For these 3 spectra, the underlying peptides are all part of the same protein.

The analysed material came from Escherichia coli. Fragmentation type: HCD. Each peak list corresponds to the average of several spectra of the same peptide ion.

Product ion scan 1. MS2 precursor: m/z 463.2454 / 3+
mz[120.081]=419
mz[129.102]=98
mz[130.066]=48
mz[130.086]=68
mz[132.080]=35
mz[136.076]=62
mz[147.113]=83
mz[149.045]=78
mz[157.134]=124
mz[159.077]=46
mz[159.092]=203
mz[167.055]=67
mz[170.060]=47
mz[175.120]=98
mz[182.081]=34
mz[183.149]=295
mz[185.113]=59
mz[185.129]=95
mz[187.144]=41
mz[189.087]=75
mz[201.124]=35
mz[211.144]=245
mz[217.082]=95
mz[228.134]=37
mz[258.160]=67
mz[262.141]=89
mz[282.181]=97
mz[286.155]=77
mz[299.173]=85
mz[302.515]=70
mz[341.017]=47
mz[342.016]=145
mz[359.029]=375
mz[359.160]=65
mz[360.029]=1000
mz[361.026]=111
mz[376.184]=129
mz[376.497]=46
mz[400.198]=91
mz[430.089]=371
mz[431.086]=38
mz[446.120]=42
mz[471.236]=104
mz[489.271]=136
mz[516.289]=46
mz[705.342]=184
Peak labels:
- 147.113: y1+
- 262.141: y2+
- 376.184: y3+
- 489.271: y4+
- 705.342: y6+
- 286.155: b2+
- 400.198: b3+
- 471.236: b4+
- 129.102: y1-H2O+
- 130.086: y1-NH3+
- 359.160: y3-NH3+
- 258.160: a2+
- 299.173: NAL internal
- 159.092: W immonium
Top hit: WVNALVSELNDK (very high)

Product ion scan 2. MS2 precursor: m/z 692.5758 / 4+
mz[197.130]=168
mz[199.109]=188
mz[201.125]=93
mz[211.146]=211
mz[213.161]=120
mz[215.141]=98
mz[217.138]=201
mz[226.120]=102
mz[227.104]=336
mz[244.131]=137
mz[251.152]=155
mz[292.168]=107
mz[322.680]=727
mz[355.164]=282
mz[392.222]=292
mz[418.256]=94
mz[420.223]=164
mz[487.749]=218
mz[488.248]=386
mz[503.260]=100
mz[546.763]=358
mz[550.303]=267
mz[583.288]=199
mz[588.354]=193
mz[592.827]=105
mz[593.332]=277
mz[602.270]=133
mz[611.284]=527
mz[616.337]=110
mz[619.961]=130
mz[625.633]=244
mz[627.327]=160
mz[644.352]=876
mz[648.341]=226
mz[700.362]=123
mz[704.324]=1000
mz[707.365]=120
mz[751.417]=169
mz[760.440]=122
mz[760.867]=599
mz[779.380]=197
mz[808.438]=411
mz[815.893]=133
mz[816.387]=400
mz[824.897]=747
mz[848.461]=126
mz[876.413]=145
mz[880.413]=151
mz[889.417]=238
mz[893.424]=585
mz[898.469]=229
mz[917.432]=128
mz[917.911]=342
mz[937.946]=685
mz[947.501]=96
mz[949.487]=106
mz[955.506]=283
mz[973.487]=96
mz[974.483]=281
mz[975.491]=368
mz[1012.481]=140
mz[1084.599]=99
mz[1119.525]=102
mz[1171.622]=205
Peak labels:
- 418.256: y3+
- 644.352: y5+
- 322.680: y5++
- 546.763: y9++
- 611.284: y10++
- 704.324: y11++
- 760.867: y12++
- 824.897: y13++
- 889.417: y14++
- 937.946: y15++
- 625.633: y15+++
- 292.168: b2+
- 648.341: b6+
- 779.380: b7+
- 893.424: b8+
- 1119.525: b10+
- 627.327: y5-NH3+
- 815.893: y13-H2O++
- 816.387: y13-NH3++
- 880.413: b15-NH3++
- 199.109: PE-CO internal
- 227.104: PE internal
- 355.164: PEQ internal
Top hit: YKGLGEMNPEQLWETTMDPESRR (very high)

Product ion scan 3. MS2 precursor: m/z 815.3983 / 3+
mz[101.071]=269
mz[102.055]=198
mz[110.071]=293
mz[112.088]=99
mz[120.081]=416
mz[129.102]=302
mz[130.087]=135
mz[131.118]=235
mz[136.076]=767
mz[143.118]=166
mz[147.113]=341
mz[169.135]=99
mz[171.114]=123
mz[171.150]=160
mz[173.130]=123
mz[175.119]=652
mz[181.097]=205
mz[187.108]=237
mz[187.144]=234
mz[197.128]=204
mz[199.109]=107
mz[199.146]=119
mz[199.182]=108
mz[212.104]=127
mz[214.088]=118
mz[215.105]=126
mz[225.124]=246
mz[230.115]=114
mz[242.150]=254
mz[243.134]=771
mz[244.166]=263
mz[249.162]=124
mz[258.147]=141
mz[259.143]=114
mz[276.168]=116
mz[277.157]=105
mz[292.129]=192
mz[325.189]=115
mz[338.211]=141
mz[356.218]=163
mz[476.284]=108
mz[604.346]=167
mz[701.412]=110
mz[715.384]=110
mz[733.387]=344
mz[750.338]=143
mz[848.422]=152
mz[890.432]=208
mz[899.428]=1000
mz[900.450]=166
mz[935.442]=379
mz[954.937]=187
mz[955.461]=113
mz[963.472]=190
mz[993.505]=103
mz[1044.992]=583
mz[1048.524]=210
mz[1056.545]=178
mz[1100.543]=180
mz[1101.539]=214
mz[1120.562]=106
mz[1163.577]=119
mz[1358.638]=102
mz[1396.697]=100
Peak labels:
- 175.119: y1+
- 276.168: y2+
- 476.284: y4+
- 604.346: y5+
- 733.387: y6+
- 848.422: y7+
- 935.442: y8+
- 1048.524: y9+
- 899.428: y16++
- 963.472: y17++
- 1044.992: y18++
- 1101.539: y19++
- 243.134: b2+
- 356.218: b3+
- 259.143: y2-NH3+
- 715.384: y6-H2O+
- 890.432: y16-H2O++
- 954.937: y17-NH3++
- 225.124: b2-H2O+
- 338.211: b3-H2O+
- 102.055: a1+
- 171.114: PT-CO internal
- 181.097: PT-H2O internal
- 199.109: PT internal
- 212.104: QT-H2O internal
- 230.115: QT internal
- 249.162: IY-CO internal
- 277.157: IY internal
- 292.129: YQ internal
- 101.071: Q immonium
- 112.088: R-NH3 immonium
- 136.076: Y immonium
Top hit: ELIYQPTLTEADLSDEQTVTR, carrying a sodium ion in place of a proton (+21.982 Da) at an undetermined site (very high)

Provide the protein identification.
DNA gyrase subunit B (gyrB, P0AES6).

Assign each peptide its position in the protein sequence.
ELIYQPTLTEADLSDEQTVTR (608-628), WVNALVSELNDK (629-640), YKGLGEMNPEQLWETTMDPESRR (739-761).

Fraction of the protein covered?
The protein has 804 residues and they cover 56 of them (7%).